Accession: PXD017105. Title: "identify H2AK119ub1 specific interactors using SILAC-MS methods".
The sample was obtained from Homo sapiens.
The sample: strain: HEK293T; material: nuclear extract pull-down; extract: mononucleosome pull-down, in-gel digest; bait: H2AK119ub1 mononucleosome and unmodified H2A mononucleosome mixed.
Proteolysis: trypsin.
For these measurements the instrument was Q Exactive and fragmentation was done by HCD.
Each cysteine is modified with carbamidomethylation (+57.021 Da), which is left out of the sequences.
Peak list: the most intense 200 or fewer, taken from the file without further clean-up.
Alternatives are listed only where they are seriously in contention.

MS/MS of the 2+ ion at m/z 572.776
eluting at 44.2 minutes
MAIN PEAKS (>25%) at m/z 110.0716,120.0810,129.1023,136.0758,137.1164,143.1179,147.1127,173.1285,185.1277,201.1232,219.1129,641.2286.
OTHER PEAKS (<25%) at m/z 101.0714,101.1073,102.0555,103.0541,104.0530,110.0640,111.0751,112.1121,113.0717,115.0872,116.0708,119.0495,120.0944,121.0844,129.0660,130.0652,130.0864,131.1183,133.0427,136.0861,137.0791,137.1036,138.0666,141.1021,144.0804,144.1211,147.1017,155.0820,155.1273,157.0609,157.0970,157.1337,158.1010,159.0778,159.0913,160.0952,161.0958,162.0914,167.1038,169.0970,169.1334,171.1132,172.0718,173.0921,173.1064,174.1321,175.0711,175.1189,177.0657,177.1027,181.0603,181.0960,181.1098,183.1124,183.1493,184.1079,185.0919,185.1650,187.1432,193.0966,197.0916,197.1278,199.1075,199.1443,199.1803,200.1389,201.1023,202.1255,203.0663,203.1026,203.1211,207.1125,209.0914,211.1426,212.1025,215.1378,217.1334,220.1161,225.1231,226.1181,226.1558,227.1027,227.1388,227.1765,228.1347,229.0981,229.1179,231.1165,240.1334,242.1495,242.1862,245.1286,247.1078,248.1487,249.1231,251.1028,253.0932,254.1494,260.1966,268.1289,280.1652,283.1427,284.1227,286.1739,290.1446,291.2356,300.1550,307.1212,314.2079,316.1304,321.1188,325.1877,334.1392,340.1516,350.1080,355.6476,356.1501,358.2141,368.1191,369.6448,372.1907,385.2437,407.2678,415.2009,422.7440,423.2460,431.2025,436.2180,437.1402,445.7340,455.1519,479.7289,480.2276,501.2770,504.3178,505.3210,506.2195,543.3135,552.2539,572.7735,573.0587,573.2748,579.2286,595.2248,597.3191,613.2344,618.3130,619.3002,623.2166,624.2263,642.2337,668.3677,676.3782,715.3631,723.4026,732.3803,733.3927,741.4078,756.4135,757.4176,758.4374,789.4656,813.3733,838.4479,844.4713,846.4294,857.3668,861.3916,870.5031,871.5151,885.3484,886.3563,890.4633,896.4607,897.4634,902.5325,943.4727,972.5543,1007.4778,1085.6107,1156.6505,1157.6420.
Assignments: y1 = 147.1127; y2 = 260.1966; y3 = 407.2678; y4 = 504.3178; y8 = 1007.4778; b2 = 253.0932; b3 = 368.1191; b4 = 455.1519; b5 = 641.2286; b5++ = 321.1188; b6++ = 369.6448; b7 = 885.3484; y1-H2O = 129.1023; y1-NH3 = 130.0864; y2-H2O = 242.1862; b3-H2O = 350.1080; b4-H2O = 437.1402; b5-H2O = 623.2166; a5 = 613.2344; precursor++ = 572.7735; int. PFL = 358.2141; Imm-K = 101.1073; Imm-H = 110.0716; Imm-F = 120.0810; Imm-W = 159.0913; Imm-H isotope = 111.0751; Imm-F isotope = 121.0844; Imm-W isotope = 160.0952; y4 isotope = 505.3210; precursor++ isotope = 573.2748; b5 isotope = 642.2337; b7 isotope = 886.3563
Proposed peptides:
1) HDDSWPFLK (confidence 99%)
Formula: C54H73N13O15; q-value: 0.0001; Neutral mass: 1143.537 Da; Stretches of unproven order: none